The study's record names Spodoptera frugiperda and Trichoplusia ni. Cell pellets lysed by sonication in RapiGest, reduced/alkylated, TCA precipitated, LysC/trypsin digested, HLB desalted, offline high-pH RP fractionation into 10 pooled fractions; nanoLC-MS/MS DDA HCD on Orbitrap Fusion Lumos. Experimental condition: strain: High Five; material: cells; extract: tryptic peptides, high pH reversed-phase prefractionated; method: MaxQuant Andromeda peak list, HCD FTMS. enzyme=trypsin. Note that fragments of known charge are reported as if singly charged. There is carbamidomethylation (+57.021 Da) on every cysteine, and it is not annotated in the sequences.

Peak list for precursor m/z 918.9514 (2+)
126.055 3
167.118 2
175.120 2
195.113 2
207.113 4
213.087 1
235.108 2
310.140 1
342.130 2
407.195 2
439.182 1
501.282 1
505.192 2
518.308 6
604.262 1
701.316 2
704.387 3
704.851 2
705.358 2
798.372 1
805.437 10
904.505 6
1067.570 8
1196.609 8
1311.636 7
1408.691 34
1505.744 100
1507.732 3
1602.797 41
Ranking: {"SFPPPDEYVTWPVFR": "99%"}
Calculated monoisotopic mass: 1835.8883 Da | Precursor mass error: -0.0 ppm | Cleavages seen: 11 of 14 | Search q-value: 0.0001 | Precursor neutral mass: 1835.888 Da | Order not shown by the fragments: S1-F2, P12-F14
Assignments: int. PP-CO (167.118) | y_1 (175.120) | int. PP (195.113) | a_2 (207.113) | int. PD (213.087) | b_2 (235.108) | int. PPD (310.140) | int. PDE (342.130) | int. PPPD (407.195) | int. PPDE (439.182) | y_4-NH3 (501.282) | int. PDEY (505.192) | y_4 (518.308) | int. PDEYV (604.262) | int. PPDEYV (701.316) | y_5 (704.387) | y_11^2 (704.851) | y_11^2 iso1 (705.358) | y_6 (805.437) | y_7 (904.505) | y_8 (1067.570) | y_9 (1196.609) | y_10 (1311.636) | y_11 (1408.691) | y_12 (1505.744) | y_13 (1602.797)